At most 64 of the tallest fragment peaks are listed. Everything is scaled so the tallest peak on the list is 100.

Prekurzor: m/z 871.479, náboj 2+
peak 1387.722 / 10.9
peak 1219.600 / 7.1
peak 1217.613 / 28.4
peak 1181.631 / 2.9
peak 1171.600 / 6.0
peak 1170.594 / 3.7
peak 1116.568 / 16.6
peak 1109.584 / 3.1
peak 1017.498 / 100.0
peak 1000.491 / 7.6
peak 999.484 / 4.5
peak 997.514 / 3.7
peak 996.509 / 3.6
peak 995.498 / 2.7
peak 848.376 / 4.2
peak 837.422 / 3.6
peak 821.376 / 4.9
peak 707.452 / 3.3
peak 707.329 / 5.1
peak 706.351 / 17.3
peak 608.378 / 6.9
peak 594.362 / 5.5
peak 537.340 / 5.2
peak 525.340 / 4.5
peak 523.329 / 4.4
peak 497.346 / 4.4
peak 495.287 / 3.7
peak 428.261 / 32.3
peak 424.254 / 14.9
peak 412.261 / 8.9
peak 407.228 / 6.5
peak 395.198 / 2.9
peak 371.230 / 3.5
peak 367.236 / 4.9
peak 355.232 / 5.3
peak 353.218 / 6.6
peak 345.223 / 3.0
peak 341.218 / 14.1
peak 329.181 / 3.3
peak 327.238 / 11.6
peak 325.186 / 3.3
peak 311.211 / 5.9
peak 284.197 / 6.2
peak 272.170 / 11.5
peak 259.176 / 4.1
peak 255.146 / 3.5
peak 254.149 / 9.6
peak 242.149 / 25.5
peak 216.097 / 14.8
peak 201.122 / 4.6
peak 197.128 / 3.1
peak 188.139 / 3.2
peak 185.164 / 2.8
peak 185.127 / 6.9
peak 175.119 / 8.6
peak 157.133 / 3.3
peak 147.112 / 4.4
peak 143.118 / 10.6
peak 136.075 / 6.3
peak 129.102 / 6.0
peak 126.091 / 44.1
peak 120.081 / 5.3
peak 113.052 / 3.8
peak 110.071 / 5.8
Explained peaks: 175.119 is y1+, 272.170 is y2+, 428.261 is y4+, 706.351 is y6+, 821.376 is y7+, 1017.498 is y9+, 1116.568 is y10+, 1217.613 is y11+, 1387.722 is y12+, 185.127 is b2+, 242.149 is b3+, 355.232 is b4+, 525.340 is b5+, 255.146 is y2-NH3+, 999.484 is y9-H2O+, 608.378 is b6-H2O+, 157.133 is a2+, 327.238 is a4+, 497.346 is a5+, 197.128 is VP internal, 201.122 is TV internal, 254.149 is GVP internal, 284.197 is LK[Acetyl] internal, 341.218 is GLK[Acetyl] internal, 353.218 is K[Acetyl]TV-H2O internal, 371.230 is K[Acetyl]TV internal, 126.091 is imm(K(ac)-NH3), 136.075 is imm(Y), 143.118 is imm(K(ac))
Shortlist:
- LAGLK[Acetyl]TVPVDYDGVPR	0.99
PTMs: acetylation on K5
Formula: C79H128N20O24
Calculated monoisotopic mass: 1740.9410 Da
Matched intensity: 70%
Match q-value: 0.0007

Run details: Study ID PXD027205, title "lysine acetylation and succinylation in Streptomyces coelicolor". The sample originates from Streptomyces coelicolor. The study maps lysine acetylation and succinylation in Streptomyces coelicolor and tests how deleting the sirtuin-type deacylases CobB1 and CobB2 changes them. Wild type was profiled for the acetylome, and wild type, ∆SccobB1 and ∆SccobB2 were quantified in three biological replicates after antibody enrichment of acetylated or succinylated peptides. The sample: strain: M145; material: mycelium cells; medium: TSB with 50 mM glucose; time: log phase, 2 days. Proteolysis was carried out with trypsin. Fragmentation was carried out by HCD, with Q Exactive HF-X as the instrument.